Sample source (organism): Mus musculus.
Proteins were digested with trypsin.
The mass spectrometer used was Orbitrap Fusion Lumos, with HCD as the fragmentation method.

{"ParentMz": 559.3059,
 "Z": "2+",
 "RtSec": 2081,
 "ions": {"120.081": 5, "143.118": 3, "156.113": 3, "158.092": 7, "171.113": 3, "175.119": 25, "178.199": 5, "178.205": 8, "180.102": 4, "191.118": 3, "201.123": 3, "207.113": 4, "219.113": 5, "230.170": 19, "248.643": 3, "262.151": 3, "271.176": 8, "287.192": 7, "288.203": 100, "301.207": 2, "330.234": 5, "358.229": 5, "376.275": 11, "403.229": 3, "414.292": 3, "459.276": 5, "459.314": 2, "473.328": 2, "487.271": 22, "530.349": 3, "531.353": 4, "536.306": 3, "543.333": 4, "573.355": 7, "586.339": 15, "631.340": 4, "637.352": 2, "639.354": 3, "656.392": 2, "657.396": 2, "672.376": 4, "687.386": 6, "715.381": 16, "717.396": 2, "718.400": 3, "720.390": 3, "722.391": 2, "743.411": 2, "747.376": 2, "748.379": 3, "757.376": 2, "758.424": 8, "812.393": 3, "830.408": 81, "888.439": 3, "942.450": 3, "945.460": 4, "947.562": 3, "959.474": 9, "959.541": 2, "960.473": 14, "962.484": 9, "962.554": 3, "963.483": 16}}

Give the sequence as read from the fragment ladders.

Precursor m/z 559.3059 at 2+ works out to 1116.597 Da neutral mass.

Here is the y series, read from the C-terminus and starting from water plus a proton (19.018):
y1 175.119: +156.101 = R
y2 288.203: +113.084 = L/I
y3 403.229: +115.026 = D
y5 631.340: +228.111 = a gap that could be D + L/I, or E + V, or M + P
From the last y ion to the intact peptide (MH+): 486.26 = a gap that could be A + W, or C(+57.02) + P, or E + Q, after taking off the terminal +229.16

Take a proton (1.007) as the start and read the b series from the N-terminus:
b1 287.192: +286.185 = G with the terminal +229.16
b2 358.229: +71.037 = A
b3 487.271: +129.042 = E
b4 586.339: +99.068 = V
b5 715.381: +129.042 = E
b6 830.408: +115.027 = D
From the final b ion to the whole peptide (MH+ minus water): 269.19 = a gap that could be L/I + R

The matched peptide reads [TMT6plex]-GAEVEDLR and has a calculated mass of 1116.598 Da. The ladders do not distinguish L from I.

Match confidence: secure
Interpreted peaks: 158.09 = y1-NH3, 175.12 = y1, 230.17 = intact tag, 271.18 = y2-NH3, 287.19 = b1, 288.20 = y2, 330.23 = a2, 358.23 = b2, 403.23 = y3, 459.28 = a3, 487.27 = b3, 586.34 = b4, 631.34 = y5, 687.39 = a5, 715.38 = b5, 812.39 = b6-H2O, 830.41 = b6